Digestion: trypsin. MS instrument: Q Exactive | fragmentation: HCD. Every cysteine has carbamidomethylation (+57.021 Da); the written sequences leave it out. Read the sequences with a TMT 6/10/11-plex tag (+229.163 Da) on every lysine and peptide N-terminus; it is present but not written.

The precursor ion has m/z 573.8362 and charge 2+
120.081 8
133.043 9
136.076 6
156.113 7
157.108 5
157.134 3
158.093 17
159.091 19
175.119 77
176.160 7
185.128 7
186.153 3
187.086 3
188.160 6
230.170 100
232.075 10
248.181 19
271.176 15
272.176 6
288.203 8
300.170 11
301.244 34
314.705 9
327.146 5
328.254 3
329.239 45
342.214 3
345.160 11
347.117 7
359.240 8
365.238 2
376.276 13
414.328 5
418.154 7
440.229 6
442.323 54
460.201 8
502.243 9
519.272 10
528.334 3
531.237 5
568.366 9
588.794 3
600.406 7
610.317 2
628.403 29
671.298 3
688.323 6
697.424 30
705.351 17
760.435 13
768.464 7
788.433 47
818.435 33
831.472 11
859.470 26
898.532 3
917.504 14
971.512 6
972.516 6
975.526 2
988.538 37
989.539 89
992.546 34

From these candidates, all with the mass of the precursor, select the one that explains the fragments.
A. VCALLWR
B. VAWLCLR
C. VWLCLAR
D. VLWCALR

Option D. Matching b and y ions: 3 for A, 5 for B, 7 for C and 11 for D.

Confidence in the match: almost certain, 99%
What each peak is: 133.043 imm C(cam); 157.108 y1-H2O+; 157.134 internal AL-CO; 158.093 y1-NH3+; 159.091 imm W; 175.119 y1+; 185.128 internal AL; 230.170 cleaved tag; 232.075 internal CA; 271.176 y2-NH3+; 272.176 internal LW-CO; 288.203 y2+; 300.170 internal LW; 301.244 a1+; 329.239 b1+; 342.214 y3-NH3+; 345.160 internal CAL; 347.117 internal WC; 359.240 y3+; 414.328 a2+; 418.154 internal WCA; 442.323 b2+; 460.201 internal LWC; 502.243 y4-NH3+; 519.272 y4+; 531.237 internal LWCA; 600.406 a3+; 628.403 b3+; 688.323 y5-NH3+; 705.351 y5+; 760.435 a4+; 788.433 b4+; 818.435 y6+; 831.472 a5+; 859.470 b5+